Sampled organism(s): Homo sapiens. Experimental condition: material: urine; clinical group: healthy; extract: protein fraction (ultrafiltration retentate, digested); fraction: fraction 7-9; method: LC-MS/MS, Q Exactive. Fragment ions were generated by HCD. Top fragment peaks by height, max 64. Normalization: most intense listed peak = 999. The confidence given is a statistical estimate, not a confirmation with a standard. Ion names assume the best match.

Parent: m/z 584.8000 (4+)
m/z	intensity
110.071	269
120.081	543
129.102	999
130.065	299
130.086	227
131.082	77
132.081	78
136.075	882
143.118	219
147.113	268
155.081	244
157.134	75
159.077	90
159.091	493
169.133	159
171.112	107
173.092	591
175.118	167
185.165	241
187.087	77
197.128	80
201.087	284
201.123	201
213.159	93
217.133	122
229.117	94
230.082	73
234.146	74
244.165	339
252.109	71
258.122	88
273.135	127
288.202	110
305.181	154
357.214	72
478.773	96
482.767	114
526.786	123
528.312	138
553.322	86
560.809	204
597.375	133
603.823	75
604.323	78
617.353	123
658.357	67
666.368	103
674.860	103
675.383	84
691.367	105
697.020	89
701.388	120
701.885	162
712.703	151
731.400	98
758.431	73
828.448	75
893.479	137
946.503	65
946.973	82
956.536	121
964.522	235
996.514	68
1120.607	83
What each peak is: y1 = 147.113, y2 = 234.146, y3 = 305.181, y8 = 893.479, y9 = 964.522, y9 2+ = 482.767, y11 = 1120.607, y11 2+ = 560.809, y12 2+ = 617.353, y13 2+ = 674.860, y14 2+ = 731.400, y18 3+ = 658.357, y19 3+ = 712.703, b2 = 201.087, y1-H2O = 129.102, y1-NH3 = 130.086, y9-H2O = 946.503, a2 = 173.092, AS-CO internal = 131.082, IG-CO internal = 143.118, AS internal = 159.077, IG internal = 171.112, ID-CO internal = 201.123, ID internal = 229.117, NH internal = 252.109, H immonium = 110.071, F immonium = 120.081, Y immonium = 136.075
Top hit: AEYM[Oxidation]NHLIDIGVAGFRIDASK (confidence 50%); AEYM[Oxidation]NHLIDIGVAGFRLDASK (confidence 50%)
Observed mass: 2335.171 Da